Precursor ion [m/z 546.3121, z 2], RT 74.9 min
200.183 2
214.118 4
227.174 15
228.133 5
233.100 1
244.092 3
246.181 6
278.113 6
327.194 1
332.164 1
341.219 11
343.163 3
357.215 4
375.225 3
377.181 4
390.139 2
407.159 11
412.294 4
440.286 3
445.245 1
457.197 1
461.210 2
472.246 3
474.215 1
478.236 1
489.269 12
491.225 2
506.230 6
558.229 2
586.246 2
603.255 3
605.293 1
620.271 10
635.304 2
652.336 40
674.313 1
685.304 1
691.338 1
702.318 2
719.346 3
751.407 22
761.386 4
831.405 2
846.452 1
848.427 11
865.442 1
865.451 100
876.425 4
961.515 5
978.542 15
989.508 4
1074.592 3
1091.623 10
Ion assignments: 246.181 = y2 +VK; 375.225 = y3 +E; 489.269 = y4 +N; 652.336 = y5 +Y; 751.407 = y6 +V; 865.442 = y7 +N; 978.542 = y8 +L; 227.174 = b2 +LL; 341.219 = b3 +N; 440.286 = b4 +V; 846.452 = b7 +YNE; 357.215 = y3-H2O; 472.246 = y4-NH3; 635.304 = y5-NH3; 848.427 = y7-NH3; 961.515 = y8-NH3; 412.294 = a4; 214.118 = internal NV; 228.133 = internal LN; 244.092 = internal NE; 278.113 = internal YN; 343.163 = internal NEV; 377.181 = internal NVY; 407.159 = internal YNE; 491.225 = internal NVYN
Best hit: LLNVYNEVK
ID confidence: 99%
Formula: C50H82N12O15
Calculated monoisotopic mass: 1090.6023 Da
Precursor error: +6.8 ppm
Share of listed intensity explained: 53%
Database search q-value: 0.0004
Protein: ATP synthase subunit b (atp5pb.L, Q640C8)
Position in protein: 182-190
Observed mass: 1090.610 Da

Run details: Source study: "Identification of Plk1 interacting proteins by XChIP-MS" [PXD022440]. This one is from Xenopus laevis. The study asks which chromatin-bound and nuclear proteins interact with Polo-like kinase 1 during unperturbed DNA replication in Xenopus egg extracts. Sperm nuclei replicated in extract for 15 or 60 minutes were cross-linked, their chromatin was sheared, and it was immunoprecipitated with anti-Plk1 or pre-immune control serum before shotgun proteomics. The proteins were cleaved with trypsin. Mass spectrometer used: TripleTOF 4600.